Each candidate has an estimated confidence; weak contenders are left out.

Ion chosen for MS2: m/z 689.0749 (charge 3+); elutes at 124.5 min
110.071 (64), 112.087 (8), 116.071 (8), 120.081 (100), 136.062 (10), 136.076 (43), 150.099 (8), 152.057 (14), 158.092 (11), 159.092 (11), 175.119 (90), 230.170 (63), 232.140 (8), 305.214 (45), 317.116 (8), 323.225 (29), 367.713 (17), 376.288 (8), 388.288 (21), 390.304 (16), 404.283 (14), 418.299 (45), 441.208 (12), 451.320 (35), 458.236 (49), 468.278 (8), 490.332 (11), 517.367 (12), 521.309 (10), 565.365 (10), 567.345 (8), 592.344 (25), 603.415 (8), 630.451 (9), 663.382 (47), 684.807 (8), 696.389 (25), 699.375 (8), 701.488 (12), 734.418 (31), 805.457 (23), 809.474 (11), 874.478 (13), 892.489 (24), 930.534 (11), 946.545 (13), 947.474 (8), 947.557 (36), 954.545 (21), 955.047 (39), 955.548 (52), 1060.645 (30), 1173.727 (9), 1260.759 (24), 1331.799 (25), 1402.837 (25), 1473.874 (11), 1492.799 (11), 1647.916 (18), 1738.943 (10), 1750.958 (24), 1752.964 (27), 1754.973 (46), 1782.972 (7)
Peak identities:
y1 +R: 175.119
y4 +PAD: 458.236
y6 +GK[TMTpro]: 947.557
y7 +L: 1060.645
y8 +I: 1173.727
y9 +S: 1260.759
y10 +A: 1331.799
y11 +A: 1402.837
y12 +A: 1473.874
y14 +CA: 1647.916
b1 +[TMTpro]-L: 418.299
b2 +C: 521.309
b3 +A: 592.344
b4 +A: 663.382
b5 +A: 734.418
b6 +A: 805.457
b7 +S: 892.489
y1-NH3: 158.092
y4-NH3: 441.208
y6-NH3: 930.534
b7-H2O: 874.478
a1: 390.304
internal-LGK[TMTpro]: 603.415
immonium R-NH3: 112.087
tag ion: 305.214
Sequence: [TMTpro]-LCAAAASILGK[TMTpro]PADR
Confidence in the match: very high, 99%
Mods: a TMTpro tag on the N-terminus and a TMTpro tag on K11
Molecular formula: C78[13C]14H159N21[15N]4O25S
Calculated monoisotopic mass: 2064.2011 Da
Mass error: +0.9 ppm
Matched intensity: 43%
Bond coverage: 11 of 14
Precursor neutral mass: 2064.203 Da

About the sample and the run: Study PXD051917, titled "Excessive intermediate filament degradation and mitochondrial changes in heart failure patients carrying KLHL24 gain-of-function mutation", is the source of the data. Sample origin: Homo sapiens. Protease used: trypsin. MS instrument: Orbitrap Exploris 480 | fragmentation: HCD.